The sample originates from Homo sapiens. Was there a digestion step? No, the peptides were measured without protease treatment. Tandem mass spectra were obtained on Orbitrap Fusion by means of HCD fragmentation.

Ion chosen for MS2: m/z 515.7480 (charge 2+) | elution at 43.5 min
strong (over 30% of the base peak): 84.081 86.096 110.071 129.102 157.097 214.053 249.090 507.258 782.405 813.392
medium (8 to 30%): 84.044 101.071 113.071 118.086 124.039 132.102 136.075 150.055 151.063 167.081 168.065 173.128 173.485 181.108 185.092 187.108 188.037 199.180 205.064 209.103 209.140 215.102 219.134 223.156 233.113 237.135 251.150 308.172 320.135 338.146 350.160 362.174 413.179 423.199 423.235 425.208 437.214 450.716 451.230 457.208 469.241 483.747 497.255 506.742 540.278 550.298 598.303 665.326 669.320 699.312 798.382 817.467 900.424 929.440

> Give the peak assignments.
imm. E-H2O at 84.044, imm. L/I at 86.096, imm. H at 110.071, y1 at 118.086, b2-CH4SO at 185.092, y2-H2O at 215.102, y2 at 233.113, b2 at 249.090, AHV internal at 308.172, EAH-H2O internal at 320.135, EAH internal at 338.146, b6(2+) at 350.160, b3 at 362.174, AHVD internal at 423.199, EAHV internal at 437.214, y4-H2O at 451.230, b8(2+) at 457.208, y4 at 469.241, p-CH4SO(2+) at 483.747, p-H2O(2+) at 506.742, y5 at 540.278, y6 at 669.320, b6 at 699.312, y7 at 782.405, b7 at 798.382, y8 at 929.440

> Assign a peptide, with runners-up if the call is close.
1. TM(ox)IEAHVDV (prob. 99%)
Likely co-fragmented peptide: HLM(ox)VTSQSL (2+, m/z 516.26): y1 at 132.102, y2 at 219.134, b2 at 251.150, b4 at 497.255, b5 at 598.303, b7 at 813.392, b8 at 900.424